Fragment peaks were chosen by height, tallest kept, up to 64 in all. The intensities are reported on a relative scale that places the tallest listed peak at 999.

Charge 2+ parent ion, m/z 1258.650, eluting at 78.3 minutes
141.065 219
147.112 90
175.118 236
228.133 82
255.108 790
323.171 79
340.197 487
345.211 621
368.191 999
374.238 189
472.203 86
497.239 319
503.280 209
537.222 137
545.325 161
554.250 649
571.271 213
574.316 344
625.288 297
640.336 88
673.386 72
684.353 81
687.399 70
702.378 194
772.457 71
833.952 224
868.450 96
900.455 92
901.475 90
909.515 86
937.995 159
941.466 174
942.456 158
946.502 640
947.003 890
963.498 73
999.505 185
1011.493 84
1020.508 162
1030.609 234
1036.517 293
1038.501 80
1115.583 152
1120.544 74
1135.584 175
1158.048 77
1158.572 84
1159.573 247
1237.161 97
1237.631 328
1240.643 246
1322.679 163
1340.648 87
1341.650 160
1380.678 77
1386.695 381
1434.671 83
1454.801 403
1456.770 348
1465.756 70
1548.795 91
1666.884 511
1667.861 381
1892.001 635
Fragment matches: {"b_3": 368.19, "y_18²⁺ isotope": 947.00, "b_2": 255.11, "b_5": 554.25, "y_18²⁺": 946.50, "y_18": 1892.00, "y_3": 345.21, "y_15": 1666.88, "a_3": 340.20, "y_13": 1456.77, "b_4": 497.24, "b_6": 625.29, "y_15²⁺": 833.95, "b_1": 141.07, "y_5": 545.33, "y_18-NH3²⁺": 938.00, "b_5-NH3": 537.22, "y_1": 147.11, "y_8": 909.52, "internal NI": 228.13, "internal PGAP": 323.17, "y_6": 673.39, "y_7": 772.46}
Assignment: [+43.0058]-PNIEGAPGAPIGNTFQHVQSLPTK, 90%
Mods: carbamylation on the N-terminus | Elemental formula: C111H174N32O35 | Explained intensity: 56% | Cleavages seen: 14 of 23 | Source protein: Protein transport protein Sec31A (SEC31A, O94979) | Protein positions: 1082-1105 | Organism: Homo sapiens

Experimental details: The sample analysed here came from Homo sapiens. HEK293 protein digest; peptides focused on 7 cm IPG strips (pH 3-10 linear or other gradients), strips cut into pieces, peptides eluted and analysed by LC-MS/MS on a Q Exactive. Recorded for this sample: run type: fraction series; strain: HEK293; material: cells; dose: 1 mg peptide; fraction: 03. enzyme=trypsin. Ion dissociation was performed by HCD.